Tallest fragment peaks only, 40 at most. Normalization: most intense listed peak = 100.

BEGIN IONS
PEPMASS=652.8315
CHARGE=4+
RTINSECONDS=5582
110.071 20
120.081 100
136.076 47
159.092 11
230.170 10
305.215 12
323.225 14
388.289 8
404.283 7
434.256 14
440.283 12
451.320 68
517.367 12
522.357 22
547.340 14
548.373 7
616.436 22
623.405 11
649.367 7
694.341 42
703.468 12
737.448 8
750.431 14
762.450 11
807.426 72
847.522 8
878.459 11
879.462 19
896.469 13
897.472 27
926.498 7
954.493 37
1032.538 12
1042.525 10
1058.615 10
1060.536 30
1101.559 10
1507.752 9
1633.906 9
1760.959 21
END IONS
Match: [TMTpro]-EMELFFPSSGGC[Carbamidomethyl]GPANTAK[TMTpro]
Conf.: almost certain
Other candidates: none close
PTMs: a TMTpro tag on the N-terminus, carbamidomethylation on C12 and a TMTpro tag on K19
Calculated monoisotopic mass: 2607.2958 Da
Precursor error: +0.4 ppm
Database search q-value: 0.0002
From protein: Nucleoside diphosphate kinase homolog 7 (Nme7, Q9QXL7)
Position in protein: 236-254
Organism: Rattus norvegicus
Observed mass: 2607.297 Da
Fragment assignments: 451.320 is y1 +K[TMTpro], 522.357 is y2 +A, 623.405 is y3 +T, 737.448 is y4 +N, 1507.752 is y13, 434.256 is b1 +[TMTpro]-E, 694.341 is b3 +ME, 807.426 is b4 +L, 954.493 is b5 +F, 1101.559 is b6 +F, 926.498 is a5, 120.081 is imm. F, 305.215 is tag ion

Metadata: Taxon: Rattus norvegicus. Conditions of this sample: material: hippocampus; time: young adult (8 weeks old at start); tmt mix: ethanol gavage and water gavage rats; fraction: 6. The sample was digested using trypsin. Acquisition instrument: Q Exactive HF.